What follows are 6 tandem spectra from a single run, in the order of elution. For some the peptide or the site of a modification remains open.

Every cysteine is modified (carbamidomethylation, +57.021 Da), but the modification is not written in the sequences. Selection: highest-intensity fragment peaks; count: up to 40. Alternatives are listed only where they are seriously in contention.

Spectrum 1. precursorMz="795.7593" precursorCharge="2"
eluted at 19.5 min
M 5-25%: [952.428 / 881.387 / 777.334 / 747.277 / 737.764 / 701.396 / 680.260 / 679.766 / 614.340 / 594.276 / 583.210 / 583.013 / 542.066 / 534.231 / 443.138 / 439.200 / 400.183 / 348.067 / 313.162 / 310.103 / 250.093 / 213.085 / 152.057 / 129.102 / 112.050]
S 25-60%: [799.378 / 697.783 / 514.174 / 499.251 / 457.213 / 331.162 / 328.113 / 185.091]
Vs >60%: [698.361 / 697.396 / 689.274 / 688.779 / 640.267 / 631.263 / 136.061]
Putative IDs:
1. DPDDASEAHGS[Phospho]S[Phospho]SR	35%
2. DPDDASEAHGS[Phospho]SS[Phospho]R	20%
3. DPDDASEAHGSS[Phospho]S[Phospho]R	20%
4. DPDDAS[Phospho]EAHGS[Phospho]SSR	5%
5. something unlisted	20%
Localization is not certain.
Labelled peaks, taking the likeliest candidate: {"a2": 185.091, "b2": 213.085, "b3-18": 310.103, "b3": 328.113, "b4": 443.138, "b5": 514.174, "b6-18": 583.210}

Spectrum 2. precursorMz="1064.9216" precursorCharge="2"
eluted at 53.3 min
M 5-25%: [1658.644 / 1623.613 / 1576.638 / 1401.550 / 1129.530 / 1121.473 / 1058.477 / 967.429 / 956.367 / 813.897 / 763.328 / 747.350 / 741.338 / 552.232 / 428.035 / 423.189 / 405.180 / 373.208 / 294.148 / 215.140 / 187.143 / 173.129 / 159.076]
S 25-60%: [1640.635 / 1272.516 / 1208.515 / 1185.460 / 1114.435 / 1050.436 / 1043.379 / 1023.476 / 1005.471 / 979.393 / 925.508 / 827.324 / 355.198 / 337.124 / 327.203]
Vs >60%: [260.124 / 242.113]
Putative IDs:
1. SATLSS[Phospho]TESAASEM[Oxidation]QEEM[Oxidation]K	45%
2. SATLS[Phospho]STESAASEM[Oxidation]QEEM[Oxidation]K	40%
3. SATLSST[Phospho]ESAASEM[Oxidation]QEEM[Oxidation]K	10%
Localization is not certain.
Labelled peaks, taking the likeliest candidate: {"b2": 159.076, "internal TL-28": 187.143, "internal TL": 215.140, "b3-18": 242.113, "b3": 260.124, "y2": 294.148, "b4-18": 355.198, "b4": 373.208, "y3-18": 405.180, "y3": 423.189, "y4": 552.232, "y6-64": 763.328, "y6": 827.324, "y7": 956.367, "y9-64": 1050.436, "y9": 1114.435, "y10-64": 1121.473, "y10": 1185.460, "y11": 1272.516, "y12": 1401.550, "y15-98": 1658.644}

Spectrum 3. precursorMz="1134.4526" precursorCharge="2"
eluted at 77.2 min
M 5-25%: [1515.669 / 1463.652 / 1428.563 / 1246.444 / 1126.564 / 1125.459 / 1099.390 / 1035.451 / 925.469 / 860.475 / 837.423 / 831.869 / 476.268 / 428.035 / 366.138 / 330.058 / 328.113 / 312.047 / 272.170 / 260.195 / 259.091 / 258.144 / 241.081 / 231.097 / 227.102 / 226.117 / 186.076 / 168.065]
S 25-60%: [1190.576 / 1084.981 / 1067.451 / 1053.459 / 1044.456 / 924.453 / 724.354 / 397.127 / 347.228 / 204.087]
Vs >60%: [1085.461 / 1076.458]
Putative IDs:
1. EESYES[Phospho]SGEHESLTM[Oxidation]ESLK	65%
2. EES[Phospho]YESSGEHESLTM[Oxidation]ESLK	30%
3. EESYESS[Phospho]GEHESLTM[Oxidation]ESLK	5%
Localization is not certain.
Labelled peaks, taking the likeliest candidate: {"a2": 231.097, "b2-18": 241.081, "b2": 259.091, "y2": 260.195, "b3-18": 328.113, "y3": 347.228, "y4": 476.268, "y6": 724.354, "y7": 837.423, "y8": 924.453, "precursor-98^2+": 1085.461, "precursor-18^2+": 1125.459, "y10-64": 1126.564, "y10": 1190.576, "b11-98": 1246.444, "y13": 1463.652}

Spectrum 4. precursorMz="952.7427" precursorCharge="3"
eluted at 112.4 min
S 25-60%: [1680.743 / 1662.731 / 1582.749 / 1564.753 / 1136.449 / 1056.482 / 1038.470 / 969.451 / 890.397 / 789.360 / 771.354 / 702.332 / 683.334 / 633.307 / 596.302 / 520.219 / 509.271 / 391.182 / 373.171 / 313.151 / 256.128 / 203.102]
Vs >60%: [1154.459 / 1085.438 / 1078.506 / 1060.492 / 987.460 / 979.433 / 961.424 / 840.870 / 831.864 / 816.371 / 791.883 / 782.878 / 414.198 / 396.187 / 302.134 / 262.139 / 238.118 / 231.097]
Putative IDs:
1. TEATQGLDYVPSAGTIS[Phospho]PTSS[Phospho]LEEDK	75%
2. TEATQGLDYVPSAGTIS[Phospho]PTS[Phospho]SLEEDK	20%
Localization is not certain.
Labelled peaks, taking the likeliest candidate: {"a2": 203.102, "b2": 231.097, "internal PSA-18": 238.118, "internal PSA": 256.128, "y2": 262.139, "b3": 302.134, "internal PSAG": 313.151, "y3-18": 373.171, "y3": 391.182, "internal QGLD": 414.198, "y4": 520.219, "y5": 633.307, "b7-18": 683.334, "y6-98": 702.332, "y7-98": 789.360, "b8": 816.371, "y16-98^2+": 840.870, "b9-18": 961.424, "b9": 979.433, "y9-98": 987.460, "b10-18": 1060.492, "b10": 1078.506, "y9": 1085.438, "y10-98": 1154.459, "y16-98": 1680.743}

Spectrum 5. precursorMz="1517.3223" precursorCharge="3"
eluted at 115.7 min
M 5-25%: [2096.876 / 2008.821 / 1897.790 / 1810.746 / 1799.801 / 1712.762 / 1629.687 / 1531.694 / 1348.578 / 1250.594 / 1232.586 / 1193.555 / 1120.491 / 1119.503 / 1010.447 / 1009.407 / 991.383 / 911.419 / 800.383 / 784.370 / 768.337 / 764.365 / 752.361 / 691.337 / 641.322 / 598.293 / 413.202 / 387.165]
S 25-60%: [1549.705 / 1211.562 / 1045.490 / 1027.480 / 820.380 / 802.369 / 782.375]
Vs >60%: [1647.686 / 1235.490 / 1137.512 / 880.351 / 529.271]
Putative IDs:
1. EFQTGKEPQPS[Phospho]PPAQETGYSTLAQSYPSDLPEEPSS[Phospho]PQER	70%
2. EFQTGKEPQPSPPAQETGYS[Phospho]TLAQSYPSDLPEEPSS[Phospho]PQER	5%
3. something unlisted	25%
Localization is not certain.
Labelled peaks, taking the likeliest candidate: {"b3-18": 387.165, "internal PSDL": 413.202, "y4": 529.271, "y5-98": 598.293, "b6": 691.337, "y7-98": 782.375, "b7-18": 802.369, "b7": 820.380, "y7": 880.351, "y8-98": 911.419, "y8-18": 991.383, "b9-18": 1027.480, "b9": 1045.490, "y10-98": 1137.512, "b11-98": 1211.562, "y10": 1235.490, "y11-98": 1250.594, "y11": 1348.578, "y14-98": 1549.705, "y14-18": 1629.687, "y14": 1647.686, "y15-98": 1712.762, "y16-98": 1799.801, "y15": 1810.746, "y16": 1897.790, "y17-17": 2008.821, "y18": 2096.876}

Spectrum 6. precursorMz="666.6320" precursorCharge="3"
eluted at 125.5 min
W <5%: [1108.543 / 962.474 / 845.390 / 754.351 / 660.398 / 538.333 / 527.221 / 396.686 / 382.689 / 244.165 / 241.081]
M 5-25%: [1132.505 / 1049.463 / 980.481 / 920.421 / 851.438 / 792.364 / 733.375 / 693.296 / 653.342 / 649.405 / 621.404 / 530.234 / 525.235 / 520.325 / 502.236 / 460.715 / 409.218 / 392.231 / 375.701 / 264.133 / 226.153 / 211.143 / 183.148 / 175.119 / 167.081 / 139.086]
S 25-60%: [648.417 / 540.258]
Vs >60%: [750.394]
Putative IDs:
1. S[Phospho]PPEHYVQETPLMFSR	99%
Labelled peaks: {"b2-98": 167.081, "y1": 175.119, "internal PL-28": 183.148, "internal PL": 211.143, "b3-98": 264.133, "y6^2+": 375.701, "b7-98^2+": 396.686, "y3": 409.218, "b8-98^2+": 460.715, "b9-98^2+": 525.235, "internal PEHY": 527.221, "b5-98": 530.234, "y4": 540.258, "y5": 653.342, "b6-98": 693.296, "y6": 750.394, "internal PEHYVQ": 754.351, "b7-98": 792.364, "y7": 851.438, "b8-98": 920.421, "y8-18": 962.474, "y8": 980.481, "b9-98": 1049.463, "y9": 1108.543}

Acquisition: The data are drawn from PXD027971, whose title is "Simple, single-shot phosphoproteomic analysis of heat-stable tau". The study covers Macaca mulatta and Rattus norvegicus. The proteins had been digested by trypsin. The mass spectrometer used for acquisition was Q Exactive.